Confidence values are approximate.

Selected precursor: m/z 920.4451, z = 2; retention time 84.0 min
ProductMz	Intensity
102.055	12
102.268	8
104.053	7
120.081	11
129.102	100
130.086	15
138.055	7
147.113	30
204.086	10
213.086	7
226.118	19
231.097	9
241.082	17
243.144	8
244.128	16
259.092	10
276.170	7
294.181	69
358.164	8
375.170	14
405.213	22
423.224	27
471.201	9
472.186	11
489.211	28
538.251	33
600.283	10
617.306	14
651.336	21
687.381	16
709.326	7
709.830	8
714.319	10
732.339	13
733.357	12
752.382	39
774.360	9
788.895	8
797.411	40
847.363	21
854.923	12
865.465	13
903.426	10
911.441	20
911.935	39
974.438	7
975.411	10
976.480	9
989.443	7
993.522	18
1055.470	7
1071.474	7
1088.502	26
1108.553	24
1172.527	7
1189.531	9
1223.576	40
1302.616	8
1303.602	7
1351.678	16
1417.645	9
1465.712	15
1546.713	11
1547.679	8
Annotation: y1-18 (129.10) | y2 (294.18) | y13^2+ (797.41) | y10 (1223.58) | y6 (752.38) | p-17^2+ (911.94) | y4 (538.25) | y1 (147.11) | b4 (489.21) | y3 (423.22) | b9 (1088.50) | y9 (1108.55) | y3-18 (405.21) | y5 (651.34) | b7 (847.36) | p-18^2+ (911.44) | y8 (993.52) | y11 (1351.68) | int. DK (244.13) | y1-17 (130.09) | y12 (1465.71) | b5 (617.31) | b3 (375.17) | b6 (732.34) | y7 (865.47) | y14^2+ (854.92) | imm. E (102.06) | y12^2+ (733.36) | b13 (1546.71) | imm. F (120.08) | b4-17 (472.19) | b6-18 (714.32) | b8 (975.41) | b5-17 (600.28) | b4-18 (471.20) | b12 (1417.65) | b10 (1189.53) | y13-17^2+ (788.90) | b11 (1302.62) | int. KN (243.14) | b12^2+ 13C (709.83) | imm. M (104.05) | b12^2+ (709.33) | b9-17 (1071.47) | b10-17 (1172.53) | y2-18 (276.17)
Rank 1: MDKNKDDQITLDEFK 99%
Modifications: none
Cleavages seen: 14 of 14
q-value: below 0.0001
Neutral mass: 1838.876 Da
Stretches of unproven order: none

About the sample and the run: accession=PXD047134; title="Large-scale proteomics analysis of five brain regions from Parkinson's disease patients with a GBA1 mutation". Sample source (organism): Homo sapiens. The proteins had been digested by trypsin. Instrument used: Q Exactive HF. Fragmentation used: HCD.